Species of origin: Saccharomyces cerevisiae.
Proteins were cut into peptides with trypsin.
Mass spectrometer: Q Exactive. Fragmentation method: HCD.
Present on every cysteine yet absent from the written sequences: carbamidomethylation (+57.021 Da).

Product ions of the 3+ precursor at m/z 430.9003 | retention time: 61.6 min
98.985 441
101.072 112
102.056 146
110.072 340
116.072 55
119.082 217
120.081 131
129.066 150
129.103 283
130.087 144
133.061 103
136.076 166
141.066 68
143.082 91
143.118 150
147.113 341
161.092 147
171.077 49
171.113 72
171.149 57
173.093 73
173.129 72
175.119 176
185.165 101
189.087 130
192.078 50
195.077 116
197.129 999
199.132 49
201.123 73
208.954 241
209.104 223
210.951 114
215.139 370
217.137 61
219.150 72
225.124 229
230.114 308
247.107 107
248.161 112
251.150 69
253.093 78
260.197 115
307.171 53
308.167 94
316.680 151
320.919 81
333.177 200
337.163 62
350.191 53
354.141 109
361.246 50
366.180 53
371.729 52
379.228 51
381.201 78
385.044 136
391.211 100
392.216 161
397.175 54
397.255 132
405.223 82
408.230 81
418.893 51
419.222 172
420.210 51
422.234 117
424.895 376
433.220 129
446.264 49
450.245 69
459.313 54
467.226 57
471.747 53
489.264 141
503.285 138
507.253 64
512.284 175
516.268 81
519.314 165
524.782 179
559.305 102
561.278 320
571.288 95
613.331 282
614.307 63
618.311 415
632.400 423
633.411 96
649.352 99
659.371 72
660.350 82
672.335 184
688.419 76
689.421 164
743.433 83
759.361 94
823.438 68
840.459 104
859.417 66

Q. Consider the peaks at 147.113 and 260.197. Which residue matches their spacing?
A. Taking the difference yields 113.084, in agreement with leucine or isoleucine (L/I), residue mass 113.084.

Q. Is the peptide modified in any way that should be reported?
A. No, there is none to report.

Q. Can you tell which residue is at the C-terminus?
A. Lysine, K.

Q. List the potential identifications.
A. ELAHQVTDHLK
ID confidence: near certain

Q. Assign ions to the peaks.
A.
mz,ion
101.072,imm. Q
102.056,a1
110.072,imm. H
129.103,y1-H2O
130.087,y1-NH3
147.113,y1
199.132,y3++
215.139,a2
225.124,b2-H2O
260.197,y2
307.171,y5++
337.163,internal AHQ
350.191,y9+++
354.141,internal TDH
366.180,internal DHL
381.201,b7-H2O++
397.255,y3
424.895,prec-H2O+++
433.220,b4-H2O
450.245,internal LAHQ
467.226,internal TDHL
489.264,y8++
512.284,y4
516.268,y9-NH3++
524.782,y9++
561.278,b5-H2O
613.331,y5
660.350,b6-H2O
823.438,y7-NH3
840.459,y7